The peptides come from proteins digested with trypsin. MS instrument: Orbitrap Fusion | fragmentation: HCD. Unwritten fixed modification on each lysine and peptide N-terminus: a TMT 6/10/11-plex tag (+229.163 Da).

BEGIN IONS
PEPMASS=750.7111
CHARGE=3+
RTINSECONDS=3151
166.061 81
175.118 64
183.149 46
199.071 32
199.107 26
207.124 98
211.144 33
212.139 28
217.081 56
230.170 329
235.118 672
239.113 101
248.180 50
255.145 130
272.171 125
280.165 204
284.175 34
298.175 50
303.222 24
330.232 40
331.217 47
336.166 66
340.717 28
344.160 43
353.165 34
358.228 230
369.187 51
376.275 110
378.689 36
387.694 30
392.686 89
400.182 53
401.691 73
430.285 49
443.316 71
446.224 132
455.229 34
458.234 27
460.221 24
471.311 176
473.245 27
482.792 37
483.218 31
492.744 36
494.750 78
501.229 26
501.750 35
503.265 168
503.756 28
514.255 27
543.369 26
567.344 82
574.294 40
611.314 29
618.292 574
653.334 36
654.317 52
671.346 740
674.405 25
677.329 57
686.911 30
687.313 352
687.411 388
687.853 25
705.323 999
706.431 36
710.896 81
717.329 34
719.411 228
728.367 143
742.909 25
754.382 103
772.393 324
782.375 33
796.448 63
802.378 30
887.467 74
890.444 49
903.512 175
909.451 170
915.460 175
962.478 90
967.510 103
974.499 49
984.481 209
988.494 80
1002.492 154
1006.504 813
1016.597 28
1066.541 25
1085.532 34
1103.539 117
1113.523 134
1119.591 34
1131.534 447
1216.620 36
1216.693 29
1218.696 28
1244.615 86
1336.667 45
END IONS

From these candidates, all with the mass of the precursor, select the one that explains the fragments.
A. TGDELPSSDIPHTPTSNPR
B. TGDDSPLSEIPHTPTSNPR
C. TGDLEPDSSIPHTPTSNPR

Which one? B, TGDDSPLSEIPHTPTSNPR. Matched b and y fragment ions: 15 for A, 20 for B and 15 for C.

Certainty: 99%
Ion assignments: y(1) = 175.118, int(PL-CO) = 183.149, int(SE-H2O) = 199.071, int(TP) = 199.107, int(PH-CO) = 207.124, int(PL) = 211.144, int(SE) = 217.081, intact tag = 230.170, int(PH) = 235.118, int(HT) = 239.113, y(2)-NH3 = 255.145, y(2) = 272.171, int(SPL-H2O) = 280.165, int(SPL) = 298.175, a(1) = 303.222, b(1) = 331.217, int(PHT) = 336.166, y(3)-NH3 = 369.187, int(PTSN) = 400.182, y(8)-H2O++ = 446.224, y(8)++ = 455.229, y(4) = 473.245, y(9)-H2O++ = 494.750, b(3) = 503.265, y(9)++ = 503.756, y(5) = 574.294, b(4) = 618.292, y(6)-H2O = 653.334, y(6)-NH3 = 654.317, y(6) = 671.346, a(5) = 677.329, b(5)-H2O = 687.313, b(5) = 705.323, y(7)-H2O = 754.382, y(7) = 772.393, b(6) = 802.378, a(7) = 887.467, y(8) = 909.451, b(7) = 915.460, a(8) = 974.499, b(8)-H2O = 984.481, y(9)-H2O = 988.494, b(8) = 1002.492, y(9) = 1006.504, a(9) = 1103.539, b(9)-H2O = 1113.523, y(10) = 1119.591, b(9) = 1131.534, a(10) = 1216.620, b(10) = 1244.615